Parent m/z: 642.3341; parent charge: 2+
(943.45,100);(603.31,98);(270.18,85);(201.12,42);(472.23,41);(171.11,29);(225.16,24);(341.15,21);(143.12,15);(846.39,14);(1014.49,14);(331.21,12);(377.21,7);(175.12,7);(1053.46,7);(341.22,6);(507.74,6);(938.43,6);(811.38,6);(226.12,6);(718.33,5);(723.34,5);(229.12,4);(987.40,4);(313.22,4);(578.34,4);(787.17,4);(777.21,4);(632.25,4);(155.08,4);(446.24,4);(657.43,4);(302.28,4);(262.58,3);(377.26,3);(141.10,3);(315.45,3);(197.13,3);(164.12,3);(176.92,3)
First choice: GLVAPGADPETTR
Confidence: near certain, 99%
Formula: C54H90N16O20
Calculated mass: 1282.6517 Da
Mass error: +1.5 ppm
Intensity explained: 75%
Bonds covered: 8 of 12
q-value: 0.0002
Taxon: Candidatus Thiodictyon
Order not fixed by the main ion series: G1-L2, G6-A7, P9-E10
Matched peaks:
175.12  y1 +R
377.21  y3 +TT
603.31  y5 +PE
718.33  y6 +D
846.39  y8 +GA
943.45  y9 +P
472.23  y9++
1014.49  y10 +A
507.74  y10++
171.11  b2 +GL
270.18  b3 +V
341.22  b4 +A
143.12  a2
313.22  a4
155.08  PG internal
226.12  APG internal
341.15  PGAD internal
Likely co-fragmented peptide: DLDQSNYDGVR, 2+, precursor 641.29. Ions: b2 229.12, y3 331.21, y4 446.24, y6 723.34, y8 938.43, y9 1053.46

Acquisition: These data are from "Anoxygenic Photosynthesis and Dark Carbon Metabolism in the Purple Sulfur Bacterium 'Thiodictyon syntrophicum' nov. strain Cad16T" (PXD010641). Source species: Candidatus Thiodictyon syntrophicum str. Cad16. Recorded for this sample: strain: Cad16T; genome: GCA_002813775.1; material: cells from in situ dialysis bag culture; medium: autotrophic Pfennig's medium II; setting: Lake Cadagno chemocline, in situ. For digestion, trypsin was used. The measurements used Q Exactive as the mass spectrometer and HCD for fragmentation.